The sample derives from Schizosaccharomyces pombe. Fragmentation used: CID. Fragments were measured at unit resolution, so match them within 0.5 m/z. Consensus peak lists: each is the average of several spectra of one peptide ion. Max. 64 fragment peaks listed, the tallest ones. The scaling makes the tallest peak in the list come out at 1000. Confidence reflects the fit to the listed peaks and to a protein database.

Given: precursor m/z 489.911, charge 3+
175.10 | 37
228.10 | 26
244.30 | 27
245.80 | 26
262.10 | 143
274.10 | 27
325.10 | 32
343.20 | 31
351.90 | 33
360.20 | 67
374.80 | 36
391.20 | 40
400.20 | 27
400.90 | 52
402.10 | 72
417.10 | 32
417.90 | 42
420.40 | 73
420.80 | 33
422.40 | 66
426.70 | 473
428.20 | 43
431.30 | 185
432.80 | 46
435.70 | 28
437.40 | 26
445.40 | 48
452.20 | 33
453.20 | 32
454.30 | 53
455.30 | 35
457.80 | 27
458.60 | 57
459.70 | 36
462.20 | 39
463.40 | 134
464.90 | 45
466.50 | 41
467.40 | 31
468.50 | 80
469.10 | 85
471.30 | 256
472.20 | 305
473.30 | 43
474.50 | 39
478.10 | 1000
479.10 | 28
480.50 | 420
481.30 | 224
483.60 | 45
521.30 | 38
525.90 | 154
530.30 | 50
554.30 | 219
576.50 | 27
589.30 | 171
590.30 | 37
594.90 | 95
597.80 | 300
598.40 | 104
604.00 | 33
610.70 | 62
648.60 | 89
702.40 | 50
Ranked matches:
- DGTSGPNHLVVESR, 0.99
Modifications: none | Intensity explained: 31% | Bond coverage: 9 of 13
Labelled peaks: y1 at 175.10, y2 at 262.10, b3 at 274.10, y3 at 391.20, b9-18^2 at 431.30, y8-18^2 at 468.50, y4-18 at 472.20, y9^2 at 525.90, y10^2 at 554.30, y5 at 589.30, y5 13C at 590.30, b12-18^2 at 594.90, y11^2 at 597.80, y12^2 at 648.60, y6 at 702.40